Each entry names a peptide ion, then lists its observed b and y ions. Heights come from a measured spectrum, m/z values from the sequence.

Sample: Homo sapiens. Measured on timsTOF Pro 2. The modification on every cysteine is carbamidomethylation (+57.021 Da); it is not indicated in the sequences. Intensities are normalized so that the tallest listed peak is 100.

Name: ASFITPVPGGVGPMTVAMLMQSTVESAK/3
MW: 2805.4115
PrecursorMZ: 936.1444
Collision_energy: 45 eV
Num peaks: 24
305.182 49 y3
306.145 59 b3
361.190 34 y7 2+
419.229 42 b4
434.225 45 y4
520.277 97 b5
533.293 72 y5
617.329 21 b6
634.341 52 y6
716.398 100 b7
721.373 81 y7
748.378 6 y14 2+
849.431 85 y8
980.472 51 y9
1026.562 61 b11
1046.018 67 y21 2+
1083.583 31 b12
1093.556 38 y10
1095.552 6 y22 2+
1144.078 69 y23 2+
1194.602 37 y24 2+
1224.596 6 y11
1295.633 27 y12
1511.793 19 b16

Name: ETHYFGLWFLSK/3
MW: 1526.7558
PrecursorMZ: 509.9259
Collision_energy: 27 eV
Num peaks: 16
184.582 5 b3 2+
234.145 56 y2
340.692 40 y5 2+
347.229 51 y3
368.156 40 b3
368.158 48 b6 2+
494.297 43 y4
531.220 50 b4
678.288 35 b5
680.377 100 y5
699.864 60 y11 2+
735.310 75 b6
793.461 39 y6
848.394 70 b7
850.482 39 y7
1034.473 17 b8

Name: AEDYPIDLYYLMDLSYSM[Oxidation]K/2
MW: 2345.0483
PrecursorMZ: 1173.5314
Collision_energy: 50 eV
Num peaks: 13
316.114 77 b3
479.177 88 b4
544.244 100 y4
576.230 87 b5
631.276 70 y5
689.314 72 b6
804.341 57 b7
859.387 50 y7
917.425 62 b8
990.427 79 y8
1103.511 30 y9
1266.574 37 y10
1429.638 19 y11

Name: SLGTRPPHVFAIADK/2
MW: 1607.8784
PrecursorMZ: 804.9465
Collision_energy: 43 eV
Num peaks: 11
333.177 47 y3
515.294 54 b5
517.298 50 y5
664.366 93 y6
846.458 63 b8
945.526 56 b9
1092.595 43 b10
1094.599 100 y10
1163.632 42 b11
1347.753 64 b13
1521.854 9 y14

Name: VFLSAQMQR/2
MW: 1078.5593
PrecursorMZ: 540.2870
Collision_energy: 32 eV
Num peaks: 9
303.178 66 y2
360.228 85 b3
434.218 32 y3
562.277 26 y4
633.314 28 y5
720.346 100 y6
777.396 28 b7
833.430 70 y7
980.498 26 y8

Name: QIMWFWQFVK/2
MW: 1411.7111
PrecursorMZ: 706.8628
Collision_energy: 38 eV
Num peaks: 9
242.150 45 b2
373.190 44 b3
393.250 51 y3
521.308 49 y4
707.388 57 y5
854.456 100 y6
892.417 34 b6
1040.535 46 y7
1171.576 56 y8

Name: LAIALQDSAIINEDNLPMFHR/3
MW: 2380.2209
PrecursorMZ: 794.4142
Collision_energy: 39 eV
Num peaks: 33
298.213 73 b3
312.178 36 y2
344.173 76 y5 2+
369.250 24 b4
459.246 79 y3
482.334 38 b5
515.250 54 y8 2+
590.287 44 y4
687.340 14 y5
693.335 65 y11 2+
725.419 39 b7
785.396 100 y13 2+
800.424 20 y6
812.451 38 b8
828.912 34 y14 2+
883.488 31 b9
886.425 34 y15 2+
914.466 26 y7
950.455 38 y16 2+
996.572 37 b10
1006.997 35 y17 2+
1029.493 43 y8
1042.515 62 y18 2+
1099.057 10 y19 2+
1104.062 57 b20 2+
1109.656 12 b11
1134.576 48 y20 2+
1158.536 39 y9
1272.579 47 y10
1385.663 31 y11
1467.769 31 b14
1498.747 34 y12
1656.816 36 y14

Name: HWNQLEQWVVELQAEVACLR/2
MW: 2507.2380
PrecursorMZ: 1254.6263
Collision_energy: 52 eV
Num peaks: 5
618.339 100 y5
818.419 86 y7
946.477 84 y8
1221.580 95 b9
1562.775 43 b12

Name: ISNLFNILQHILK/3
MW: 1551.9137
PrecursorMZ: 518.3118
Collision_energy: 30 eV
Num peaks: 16
260.197 64 y2
315.166 50 b3
373.281 53 y3
428.250 62 b4
489.808 58 y8 2+
510.340 84 y4
563.343 52 y9 2+
575.319 27 b5
638.398 40 y5
689.362 50 b6
720.422 69 y12 2+
751.482 100 y6
864.567 49 y7
978.609 84 y8
1125.678 28 y9
1180.647 41 b10